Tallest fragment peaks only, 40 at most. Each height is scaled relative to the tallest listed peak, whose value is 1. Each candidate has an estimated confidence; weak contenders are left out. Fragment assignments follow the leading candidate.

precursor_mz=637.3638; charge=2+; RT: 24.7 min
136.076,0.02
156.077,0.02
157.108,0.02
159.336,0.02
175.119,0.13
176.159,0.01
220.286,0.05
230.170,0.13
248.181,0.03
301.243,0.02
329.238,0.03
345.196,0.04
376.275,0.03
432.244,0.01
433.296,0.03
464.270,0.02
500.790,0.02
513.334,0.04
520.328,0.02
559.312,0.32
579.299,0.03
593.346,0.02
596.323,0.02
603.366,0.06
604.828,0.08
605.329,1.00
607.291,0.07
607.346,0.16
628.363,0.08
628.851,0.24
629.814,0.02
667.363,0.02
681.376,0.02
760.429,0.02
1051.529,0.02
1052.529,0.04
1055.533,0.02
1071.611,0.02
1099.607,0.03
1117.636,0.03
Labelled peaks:
  175.119 y1
  681.376 y6
  329.238 b1
  593.346 b3
  1099.607 b8
  157.108 y1-H2O
  301.243 a1
  1071.611 a8
  628.363 prec-H2O(2+)
  628.851 prec-NH3(2+)
  230.170 intact tag
Interpretation: [TMT6plex]-VIEALNHAR with a sodium ion in place of a proton (+21.982 Da) (unlocalised) - outside chance, 25%; alternatively none of these - favoured, 75%
Neutral mass: 1272.713 Da

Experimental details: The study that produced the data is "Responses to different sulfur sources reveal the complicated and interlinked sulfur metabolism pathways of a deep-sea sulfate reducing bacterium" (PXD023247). The biological material was derived from Oceanidesulfovibrio marinus. Recorded for this sample: run type: fraction series; strain: CS1; material: cells. Protease for the digest: trypsin. Peptides were fragmented with HCD and the spectra were recorded on Q Exactive Plus.